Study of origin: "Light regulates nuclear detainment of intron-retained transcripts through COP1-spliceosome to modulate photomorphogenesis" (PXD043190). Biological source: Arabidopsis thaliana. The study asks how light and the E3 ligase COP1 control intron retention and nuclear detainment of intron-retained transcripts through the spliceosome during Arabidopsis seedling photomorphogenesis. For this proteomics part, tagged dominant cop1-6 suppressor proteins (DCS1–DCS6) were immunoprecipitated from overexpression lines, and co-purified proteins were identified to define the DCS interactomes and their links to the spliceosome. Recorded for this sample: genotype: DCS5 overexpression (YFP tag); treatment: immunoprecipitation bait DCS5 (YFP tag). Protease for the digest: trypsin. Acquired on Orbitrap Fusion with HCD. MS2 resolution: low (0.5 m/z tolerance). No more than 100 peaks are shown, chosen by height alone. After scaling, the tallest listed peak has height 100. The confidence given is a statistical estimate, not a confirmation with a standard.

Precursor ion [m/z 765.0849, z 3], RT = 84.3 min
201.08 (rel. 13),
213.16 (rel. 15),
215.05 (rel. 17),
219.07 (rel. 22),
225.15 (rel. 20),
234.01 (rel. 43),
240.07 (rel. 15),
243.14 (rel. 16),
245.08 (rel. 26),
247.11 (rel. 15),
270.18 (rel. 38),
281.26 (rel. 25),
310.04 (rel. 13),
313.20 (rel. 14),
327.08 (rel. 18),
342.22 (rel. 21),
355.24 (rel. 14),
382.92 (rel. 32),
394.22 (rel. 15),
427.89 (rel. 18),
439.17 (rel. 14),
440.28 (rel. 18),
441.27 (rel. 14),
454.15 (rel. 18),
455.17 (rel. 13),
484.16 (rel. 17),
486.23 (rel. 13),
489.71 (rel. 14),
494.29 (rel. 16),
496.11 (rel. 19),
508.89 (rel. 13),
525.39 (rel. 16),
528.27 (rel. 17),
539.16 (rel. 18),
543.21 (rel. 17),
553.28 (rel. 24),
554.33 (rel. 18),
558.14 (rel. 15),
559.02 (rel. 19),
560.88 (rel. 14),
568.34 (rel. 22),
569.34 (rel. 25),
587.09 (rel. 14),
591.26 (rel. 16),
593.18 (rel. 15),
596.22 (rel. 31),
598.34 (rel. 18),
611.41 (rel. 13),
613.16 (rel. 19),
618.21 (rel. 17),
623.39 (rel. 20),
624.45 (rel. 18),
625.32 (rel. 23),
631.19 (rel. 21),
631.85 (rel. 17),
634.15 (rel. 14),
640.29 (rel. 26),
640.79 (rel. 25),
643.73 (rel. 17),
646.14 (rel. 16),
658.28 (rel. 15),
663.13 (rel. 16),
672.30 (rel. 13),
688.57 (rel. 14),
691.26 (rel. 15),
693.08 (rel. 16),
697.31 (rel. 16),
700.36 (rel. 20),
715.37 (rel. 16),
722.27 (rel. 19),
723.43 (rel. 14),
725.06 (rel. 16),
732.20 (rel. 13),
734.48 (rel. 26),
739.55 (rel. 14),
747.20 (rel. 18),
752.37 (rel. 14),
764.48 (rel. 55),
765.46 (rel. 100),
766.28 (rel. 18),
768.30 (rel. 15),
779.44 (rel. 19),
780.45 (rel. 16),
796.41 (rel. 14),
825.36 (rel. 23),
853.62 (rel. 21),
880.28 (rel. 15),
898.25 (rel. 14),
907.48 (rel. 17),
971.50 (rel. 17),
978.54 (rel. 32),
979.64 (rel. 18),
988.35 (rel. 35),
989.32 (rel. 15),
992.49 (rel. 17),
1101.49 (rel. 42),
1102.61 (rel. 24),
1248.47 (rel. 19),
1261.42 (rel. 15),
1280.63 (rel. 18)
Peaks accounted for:
y_2: 245.08
b_3: 270.18
b_5: 440.28
b_9: 722.27
b_10: 779.44
b_12: 907.48
b_13: 978.54
b_13(2+): 489.71
b_14(2+): 525.39
b_16(2+): 640.29
b_19(2+): 796.41
b_21(2+): 853.62
b_13 M+1: 979.64
Matches:
* VAVIGGGPAGGAAAETLAQGGIETIL, probability 0.90
Modified residues: none
Monoisotopic mass: 2292.2325 Da
Mass error: +0.2 ppm
Intensity explained: 14%
Cleavages seen: 11 of 25
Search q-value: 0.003
Protein: Geranylgeranyl diphosphate reductase, chloroplastic (CHLP, Q9CA67)
Taxon: Arabidopsis thaliana
Observed mass: 2292.233 Da
Specificity: one end was not made by the enzyme
Order not shown by the fragments: V1-V3, I4-G5, G6-A9, G11-A12, E15-T16, L17-Q19, I22-T24